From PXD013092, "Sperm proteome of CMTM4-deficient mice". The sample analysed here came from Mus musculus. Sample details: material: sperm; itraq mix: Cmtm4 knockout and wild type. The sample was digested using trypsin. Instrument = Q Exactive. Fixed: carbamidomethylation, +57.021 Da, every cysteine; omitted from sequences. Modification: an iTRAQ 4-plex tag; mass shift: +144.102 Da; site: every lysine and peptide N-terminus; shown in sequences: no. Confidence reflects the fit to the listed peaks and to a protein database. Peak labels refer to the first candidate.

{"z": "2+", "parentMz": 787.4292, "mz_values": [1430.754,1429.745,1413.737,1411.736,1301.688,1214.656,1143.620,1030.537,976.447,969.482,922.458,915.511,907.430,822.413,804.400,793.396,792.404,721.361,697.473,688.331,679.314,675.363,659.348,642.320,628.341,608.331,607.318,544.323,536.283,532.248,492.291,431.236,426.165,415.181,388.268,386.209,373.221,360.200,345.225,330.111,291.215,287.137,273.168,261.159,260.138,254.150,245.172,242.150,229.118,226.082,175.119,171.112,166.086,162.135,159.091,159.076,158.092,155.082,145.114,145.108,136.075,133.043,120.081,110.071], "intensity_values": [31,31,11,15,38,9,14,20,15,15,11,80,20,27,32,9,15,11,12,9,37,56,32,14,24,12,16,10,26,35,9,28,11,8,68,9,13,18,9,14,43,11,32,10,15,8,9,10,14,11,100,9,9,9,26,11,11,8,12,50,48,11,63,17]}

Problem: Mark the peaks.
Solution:
m/z 175.119: y1
m/z 345.225: y3
m/z 492.291: y4
m/z 915.511: y7
m/z 1030.537: y8
m/z 1143.620: y9
m/z 1214.656: y10
m/z 1301.688: y11
m/z 273.168: b1
m/z 360.200: b2
m/z 431.236: b3
m/z 544.323: b4
m/z 659.348: b5
m/z 822.413: b6
m/z 969.482: b7
m/z 158.092: y1-NH3
m/z 642.320: b5-NH3
m/z 804.400: b6-H2O
m/z 245.172: a1
m/z 159.076: internal SA
m/z 171.112: internal AV
m/z 229.118: internal LD
m/z 261.159: internal FL
m/z 426.165: internal DYF
m/z 120.081: F immonium
m/z 136.075: Y immonium
m/z 145.108: whole tag

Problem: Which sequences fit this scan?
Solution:
* QSALDYFLFAVR (0.99)

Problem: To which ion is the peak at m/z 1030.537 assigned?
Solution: That's y8 at m/z 1030.537, in other words the last 8 residues (DYFLFAVR), charge 1+.

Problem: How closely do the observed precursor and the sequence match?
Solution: +1.0 ppm, based on a calculated m/z of 787.4284.

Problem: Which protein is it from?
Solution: Opioid growth factor receptor (Ogfr, Q99PG2), residues 241 to 252.